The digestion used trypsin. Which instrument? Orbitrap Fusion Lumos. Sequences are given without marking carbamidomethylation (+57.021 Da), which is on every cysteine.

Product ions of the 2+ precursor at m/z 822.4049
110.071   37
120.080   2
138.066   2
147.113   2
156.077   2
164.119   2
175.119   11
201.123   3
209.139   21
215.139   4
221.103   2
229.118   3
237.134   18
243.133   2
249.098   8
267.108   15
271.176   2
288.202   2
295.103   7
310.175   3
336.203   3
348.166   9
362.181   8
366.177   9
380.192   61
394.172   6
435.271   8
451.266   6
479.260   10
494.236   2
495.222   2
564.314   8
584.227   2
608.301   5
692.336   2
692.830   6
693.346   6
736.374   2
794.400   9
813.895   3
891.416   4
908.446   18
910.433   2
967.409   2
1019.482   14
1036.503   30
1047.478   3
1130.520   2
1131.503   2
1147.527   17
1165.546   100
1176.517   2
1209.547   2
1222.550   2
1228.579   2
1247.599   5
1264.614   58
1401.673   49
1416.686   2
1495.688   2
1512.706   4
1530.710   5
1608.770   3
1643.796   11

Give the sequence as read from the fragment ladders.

For precursor m/z 822.4049 and charge 2+: neutral mass 1642.795 Da.

y-ion ladder, read starting at the C-terminus, from H2O plus a proton (19.018):
y1 175.119: +156.101 = R
y2 288.202: +113.083 = L/I
y3 435.271: +147.069 = F
y4 564.314: +129.043 = E
y5 693.346: +129.032 = E
y6 794.400: +101.054 = T
y7 908.446: +114.046 = N
y8 1036.503: +128.057 = Q
y9 1165.546: +129.043 = E
y10 1264.614: +99.068 = V
y11 1401.673: +137.059 = H
y12 1530.710: +129.037 = E
Subtracting the last y ion from MH+: 113.09 = L/I

b series from the N-terminal end, starting value H+ (1.007):
b2 243.133: +242.126 = perhaps E + L/I, or K + N (order unknown)
b3 380.192: +137.059 = H
b4 479.260: +99.068 = V
b5 608.301: +129.041 = E
b(n) 1209.547: +601.246 = a gap that this step does not resolve
MH+ less water exceeds the last b ion by 416.24, corresponding to a gap that this step does not resolve

IEHVEQNTEEFLR matches; calculated mass 1642.795 Da. The masses do not tell L from I, so that choice is not read from the ladders.

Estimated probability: 99%
What each peak is:
imm H 110.071
imm F 120.080
y1 175.119
internal VE-28 201.123
internal HV-28 209.139
a2 215.139
internal VE 229.118
internal HV 237.134
b2 243.133
internal EH-18 249.098
internal EH 267.108
y2-17 271.176
y2 288.202
internal EHV-18 348.166
b3-18 362.181
internal EHV 366.177
b3 380.192
y3 435.271
a4 451.266
b4 479.260
internal HVEQ 494.236
internal EHVE 495.222
y4 564.314
b5 608.301
y11-18(2+) 692.336
y11-17(2+) 692.830
y5 693.346
y6 794.400
prec-17(2+) 813.895
y7-17 891.416
y7 908.446
y8-17 1019.482
y8 1036.503
y9-18 1147.527
y9 1165.546
b10 1209.547
y10-17 1247.599
y10 1264.614
y11 1401.673
y12-18 1512.706
y12 1530.710
prec 1643.796